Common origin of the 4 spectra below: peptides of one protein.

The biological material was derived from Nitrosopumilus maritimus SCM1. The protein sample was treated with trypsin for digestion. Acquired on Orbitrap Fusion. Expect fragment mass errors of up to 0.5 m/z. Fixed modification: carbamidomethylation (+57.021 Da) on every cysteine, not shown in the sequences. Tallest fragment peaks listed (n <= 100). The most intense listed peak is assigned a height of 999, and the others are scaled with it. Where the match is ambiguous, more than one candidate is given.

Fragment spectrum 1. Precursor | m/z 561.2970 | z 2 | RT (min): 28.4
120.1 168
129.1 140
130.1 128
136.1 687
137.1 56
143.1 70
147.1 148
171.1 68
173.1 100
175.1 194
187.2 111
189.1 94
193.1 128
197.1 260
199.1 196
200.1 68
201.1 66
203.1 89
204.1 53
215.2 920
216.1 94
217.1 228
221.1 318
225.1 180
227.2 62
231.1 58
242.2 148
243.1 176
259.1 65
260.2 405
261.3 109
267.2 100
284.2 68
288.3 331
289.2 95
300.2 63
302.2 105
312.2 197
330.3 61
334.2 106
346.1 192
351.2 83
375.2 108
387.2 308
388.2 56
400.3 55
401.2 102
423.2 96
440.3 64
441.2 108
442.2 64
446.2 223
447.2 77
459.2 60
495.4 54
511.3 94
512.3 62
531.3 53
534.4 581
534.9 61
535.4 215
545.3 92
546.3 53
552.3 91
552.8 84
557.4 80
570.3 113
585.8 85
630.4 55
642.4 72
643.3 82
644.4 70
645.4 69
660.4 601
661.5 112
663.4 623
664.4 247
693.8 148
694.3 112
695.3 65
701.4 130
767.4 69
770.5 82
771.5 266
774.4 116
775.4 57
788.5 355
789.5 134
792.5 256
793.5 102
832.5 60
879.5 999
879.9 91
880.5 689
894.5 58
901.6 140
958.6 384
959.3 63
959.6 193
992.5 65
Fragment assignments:
- 175.1: y1
- 288.3: y2
- 387.2: y3
- 534.4: y4
- 663.4: y5
- 792.5: y6
- 879.5: y7
- 440.3: y7(2+)
- 992.5: y8
- 243.1: b2
- 330.3: b3
- 459.2: b4
- 774.4: y6-18
- 225.1: b2-18
- 312.2: b3-18
- 441.2: b4-18
- 570.3: b5-18
- 215.2: a2
- 302.2: a3
- 552.3: precursor-18(2+)
- 120.1: immonium F
- 388.2: y3 isotope
- 664.4: y5 isotope
- 793.5: y6 isotope
Proposed peptides:
1. ELSEEFVLR (prob. 0.99)

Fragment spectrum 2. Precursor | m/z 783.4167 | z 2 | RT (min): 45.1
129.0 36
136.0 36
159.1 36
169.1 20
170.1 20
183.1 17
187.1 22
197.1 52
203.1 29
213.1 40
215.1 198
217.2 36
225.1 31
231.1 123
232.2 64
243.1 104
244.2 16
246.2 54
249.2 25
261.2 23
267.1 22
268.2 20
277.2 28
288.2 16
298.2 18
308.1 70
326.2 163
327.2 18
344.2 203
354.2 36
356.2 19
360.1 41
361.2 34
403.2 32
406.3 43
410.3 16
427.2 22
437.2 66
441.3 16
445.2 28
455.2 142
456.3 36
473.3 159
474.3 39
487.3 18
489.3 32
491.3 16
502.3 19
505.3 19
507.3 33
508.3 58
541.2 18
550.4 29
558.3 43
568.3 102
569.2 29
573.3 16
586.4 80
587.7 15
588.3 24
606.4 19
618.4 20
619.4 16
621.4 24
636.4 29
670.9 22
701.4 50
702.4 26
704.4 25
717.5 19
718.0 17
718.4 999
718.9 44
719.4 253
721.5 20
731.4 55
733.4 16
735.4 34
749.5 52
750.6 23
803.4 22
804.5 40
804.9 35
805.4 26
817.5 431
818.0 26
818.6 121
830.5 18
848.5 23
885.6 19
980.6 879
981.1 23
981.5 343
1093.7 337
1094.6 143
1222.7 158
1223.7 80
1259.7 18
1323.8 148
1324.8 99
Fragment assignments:
- 232.2: y2
- 361.2: y3
- 508.3: y4
- 621.4: y5
- 718.4: y6
- 817.5: y7
- 980.6: y8
- 1093.7: y9
- 1222.7: y10
- 1323.8: y11
- 718.9: y12(2+)
- 243.1: b2
- 344.2: b3
- 473.3: b4
- 586.4: b5
- 749.5: b6
- 848.5: b7
- 701.4: y6-17
- 225.1: b2-18
- 326.2: b3-18
- 455.2: b4-18
- 568.3: b5-18
- 731.4: b6-18
- 830.5: b7-18
- 445.2: a4
- 558.3: a5
- 721.5: a6
- 215.1: a2 or y2-17
- 136.0: immonium Y
- 456.3: b4-18 isotope
- 474.3: b4 isotope
- 569.2: b5-18 isotope
- 702.4: y6-17 isotope
- 750.6: b6 isotope
- 1094.6: y9 isotope
- 1223.7: y10 isotope
- 1324.8: y11 isotope
Proposed peptides:
1. EITELYVPIFEGR (prob. 0.99)

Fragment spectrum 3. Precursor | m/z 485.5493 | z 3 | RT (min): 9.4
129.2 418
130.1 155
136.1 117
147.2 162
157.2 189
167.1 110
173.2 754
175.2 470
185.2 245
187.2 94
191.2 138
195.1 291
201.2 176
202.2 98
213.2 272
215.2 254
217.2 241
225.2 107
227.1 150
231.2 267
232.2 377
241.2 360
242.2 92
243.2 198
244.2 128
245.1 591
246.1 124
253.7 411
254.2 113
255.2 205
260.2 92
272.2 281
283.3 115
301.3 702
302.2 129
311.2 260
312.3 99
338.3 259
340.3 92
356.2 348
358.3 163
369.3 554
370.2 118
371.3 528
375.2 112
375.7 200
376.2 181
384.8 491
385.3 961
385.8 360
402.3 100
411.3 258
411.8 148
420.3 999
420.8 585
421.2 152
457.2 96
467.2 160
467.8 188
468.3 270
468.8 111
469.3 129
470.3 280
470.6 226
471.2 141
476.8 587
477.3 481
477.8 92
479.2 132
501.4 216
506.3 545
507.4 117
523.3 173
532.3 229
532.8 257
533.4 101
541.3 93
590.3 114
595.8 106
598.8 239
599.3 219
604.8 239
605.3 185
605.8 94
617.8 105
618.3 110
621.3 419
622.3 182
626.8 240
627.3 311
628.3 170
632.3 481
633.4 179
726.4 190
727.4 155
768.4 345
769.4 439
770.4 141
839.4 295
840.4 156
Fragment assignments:
- 175.2: y1
- 232.2: y2
- 369.3: y3
- 506.3: y4
- 253.7: y4(2+)
- 621.3: y5
- 768.4: y6
- 384.8: y6(2+)
- 839.4: y7
- 420.3: y7(2+)
- 476.8: y8(2+)
- 541.3: y9(2+)
- 598.8: y10(2+)
- 157.2: y1-18
- 241.2: b2-18
- 356.2: b3-18
- 231.2: a2
- 370.2: y3 isotope
- 507.4: y4 isotope
- 622.3: y5 isotope
- 840.4: y7 isotope
Proposed peptides:
1. EEDELAFDHHGR (prob. 0.99)

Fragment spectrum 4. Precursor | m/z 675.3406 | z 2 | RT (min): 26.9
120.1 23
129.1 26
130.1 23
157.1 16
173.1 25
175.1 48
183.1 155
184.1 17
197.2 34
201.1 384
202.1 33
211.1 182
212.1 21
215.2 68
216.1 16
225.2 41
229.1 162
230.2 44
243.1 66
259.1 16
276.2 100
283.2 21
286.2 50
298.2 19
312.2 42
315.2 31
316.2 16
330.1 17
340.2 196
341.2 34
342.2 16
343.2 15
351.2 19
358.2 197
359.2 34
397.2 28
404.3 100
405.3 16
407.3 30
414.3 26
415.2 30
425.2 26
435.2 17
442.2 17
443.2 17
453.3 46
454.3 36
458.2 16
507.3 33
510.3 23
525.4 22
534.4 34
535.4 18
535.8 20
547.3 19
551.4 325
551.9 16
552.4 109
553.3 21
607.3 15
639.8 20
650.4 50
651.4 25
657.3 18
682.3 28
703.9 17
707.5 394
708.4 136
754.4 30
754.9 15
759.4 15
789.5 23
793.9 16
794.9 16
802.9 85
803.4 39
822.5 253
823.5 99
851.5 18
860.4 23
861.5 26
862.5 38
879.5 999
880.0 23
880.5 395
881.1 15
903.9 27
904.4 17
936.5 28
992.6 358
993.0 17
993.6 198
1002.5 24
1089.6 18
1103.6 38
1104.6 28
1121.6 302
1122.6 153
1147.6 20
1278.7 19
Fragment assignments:
- 175.1: y1
- 276.2: y2
- 404.3: y3
- 551.4: y4
- 650.4: y5
- 707.5: y6
- 822.5: y7
- 879.5: y8
- 992.6: y9
- 1121.6: y10
- 229.1: b2
- 358.2: b3
- 534.4: y4-17
- 861.5: y8-18
- 862.5: y8-17
- 1103.6: y10-18
- 211.1: b2-18
- 340.2: b3-18
- 453.3: b4-18
- 510.3: b5-18
- 682.3: b7-18
- 201.1: a2
- 120.1: immonium F
- 359.2: b3 isotope
- 405.3: y3 isotope
- 651.4: y5 isotope
- 708.4: y6 isotope
- 823.5: y7 isotope
- 1122.6: y10 isotope
Proposed peptides:
1. EVELGDGVFQTR (prob. 0.99)

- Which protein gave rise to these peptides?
  Uncharacterized protein (Nmar_1020, A9A3I4).

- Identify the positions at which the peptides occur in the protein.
  EVELGDGVFQTR (84-95), EEDELAFDHHGR (125-136), ELSEEFVLR (192-200), EITELYVPIFEGR (201-213).

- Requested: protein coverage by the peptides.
  20% of the protein: 46 of 234 residues.